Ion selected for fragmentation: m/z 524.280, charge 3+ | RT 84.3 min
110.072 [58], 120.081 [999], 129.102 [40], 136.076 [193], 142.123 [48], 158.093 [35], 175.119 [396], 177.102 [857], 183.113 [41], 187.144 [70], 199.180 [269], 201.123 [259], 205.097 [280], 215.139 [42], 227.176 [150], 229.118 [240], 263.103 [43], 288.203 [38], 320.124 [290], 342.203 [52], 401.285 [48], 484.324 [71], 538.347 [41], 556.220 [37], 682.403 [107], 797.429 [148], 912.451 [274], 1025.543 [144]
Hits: {"GFDLLLDDGSHLIR": "firm, 99%"}
Modifications: none
Elemental formula: C70H111N19O22
Intensity explained: 90%
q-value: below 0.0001
Peaks accounted for:
175.12 y1
288.20 y2
401.29 y3
538.35 y4
682.40 y6
797.43 y7
912.45 y8
1025.54 y9
205.10 b2
320.12 b3
158.09 y1-NH3
177.10 a2
199.18 LL-CO internal
201.12 DL-CO internal
227.18 LL internal
229.12 DL internal
263.10 FD internal
342.20 DLL internal
110.07 Imm-H
120.08 Imm-F

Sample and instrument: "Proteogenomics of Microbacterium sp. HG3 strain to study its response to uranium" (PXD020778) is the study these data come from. The analysed material came from Microbacterium sp. Sample conditions: strain: HG3. Digested with trypsin. MS instrument: Q Exactive HF.